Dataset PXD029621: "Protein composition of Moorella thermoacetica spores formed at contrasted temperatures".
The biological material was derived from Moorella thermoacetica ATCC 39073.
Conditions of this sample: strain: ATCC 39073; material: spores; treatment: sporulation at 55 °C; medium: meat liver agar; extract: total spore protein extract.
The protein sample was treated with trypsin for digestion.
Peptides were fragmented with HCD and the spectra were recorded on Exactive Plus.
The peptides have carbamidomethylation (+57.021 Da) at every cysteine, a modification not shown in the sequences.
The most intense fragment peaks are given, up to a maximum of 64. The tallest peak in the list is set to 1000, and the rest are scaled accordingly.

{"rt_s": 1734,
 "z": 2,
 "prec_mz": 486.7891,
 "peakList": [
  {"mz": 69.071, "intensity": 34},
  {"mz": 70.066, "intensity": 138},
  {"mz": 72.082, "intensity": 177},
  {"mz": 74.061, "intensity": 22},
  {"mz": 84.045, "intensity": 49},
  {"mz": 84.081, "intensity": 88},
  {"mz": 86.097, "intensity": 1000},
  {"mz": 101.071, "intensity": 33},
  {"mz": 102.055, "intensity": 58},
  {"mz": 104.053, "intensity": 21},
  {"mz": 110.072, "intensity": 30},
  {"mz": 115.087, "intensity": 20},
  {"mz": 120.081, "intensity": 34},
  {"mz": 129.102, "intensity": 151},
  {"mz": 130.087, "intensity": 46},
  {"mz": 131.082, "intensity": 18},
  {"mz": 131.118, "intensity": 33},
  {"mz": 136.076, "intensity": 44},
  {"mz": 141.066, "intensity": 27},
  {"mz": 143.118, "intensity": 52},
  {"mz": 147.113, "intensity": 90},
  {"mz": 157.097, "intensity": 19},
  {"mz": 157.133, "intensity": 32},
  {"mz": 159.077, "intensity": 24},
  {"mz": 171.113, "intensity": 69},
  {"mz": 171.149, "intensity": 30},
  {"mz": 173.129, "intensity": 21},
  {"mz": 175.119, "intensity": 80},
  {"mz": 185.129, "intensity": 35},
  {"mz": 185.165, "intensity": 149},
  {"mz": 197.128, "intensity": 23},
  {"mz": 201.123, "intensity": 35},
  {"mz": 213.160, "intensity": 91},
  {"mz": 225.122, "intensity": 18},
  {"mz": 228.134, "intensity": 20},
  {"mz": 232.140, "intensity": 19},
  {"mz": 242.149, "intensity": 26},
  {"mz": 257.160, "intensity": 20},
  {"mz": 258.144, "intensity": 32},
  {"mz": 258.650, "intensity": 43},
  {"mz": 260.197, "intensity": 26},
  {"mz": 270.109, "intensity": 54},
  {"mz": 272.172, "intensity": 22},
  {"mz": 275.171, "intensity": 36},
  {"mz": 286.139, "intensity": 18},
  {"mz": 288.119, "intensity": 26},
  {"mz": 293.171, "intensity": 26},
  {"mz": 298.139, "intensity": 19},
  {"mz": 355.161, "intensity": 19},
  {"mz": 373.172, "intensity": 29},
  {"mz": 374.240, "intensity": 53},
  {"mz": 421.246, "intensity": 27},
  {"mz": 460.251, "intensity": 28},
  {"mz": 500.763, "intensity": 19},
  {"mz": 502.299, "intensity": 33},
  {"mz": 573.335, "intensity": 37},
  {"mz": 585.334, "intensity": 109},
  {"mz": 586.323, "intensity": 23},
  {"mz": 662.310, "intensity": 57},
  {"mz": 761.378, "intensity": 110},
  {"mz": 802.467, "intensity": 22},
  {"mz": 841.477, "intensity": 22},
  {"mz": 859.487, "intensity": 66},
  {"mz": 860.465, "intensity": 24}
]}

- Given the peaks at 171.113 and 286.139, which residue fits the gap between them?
  The step is 115.026; aspartate (D) has residue mass 115.027 and matches it.

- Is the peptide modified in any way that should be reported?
  Nope.

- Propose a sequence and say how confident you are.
  * IGDTVIVQK [0.99]

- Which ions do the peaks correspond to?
  72.082: immonium V, 74.061: immonium T, 84.045: immonium Q-NH3, 84.081: immonium K-NH3, 86.097: immonium L/I, 101.071: immonium Q, 129.102: y1-H2O, 130.087: y1-NH3, 143.118: a2, 147.113: y1, 171.113: b2, 173.129: internal TV-CO, 185.165: internal VI-CO, 201.123: internal TV, 213.160: internal VI, 228.134: internal VQ, 257.160: y2-H2O, 258.144: a3, 275.171: y2, 286.139: b3, 373.172: internal GDTV, 374.240: y3, 421.246: y8-H2O++, 802.467: y7, 841.477: y8-H2O, 859.487: y8

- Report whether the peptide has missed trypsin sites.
  None present.

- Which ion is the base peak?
  The ion observed at m/z 86.097 is immonium L/I. It represents the immonium ion of leucine or isoleucine.

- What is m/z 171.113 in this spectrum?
  What appears at m/z 171.113 is b2, namely the first 2 residues (IG), charge 1+.

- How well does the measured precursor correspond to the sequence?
  Expected m/z 486.7898; deviation -1.5 ppm.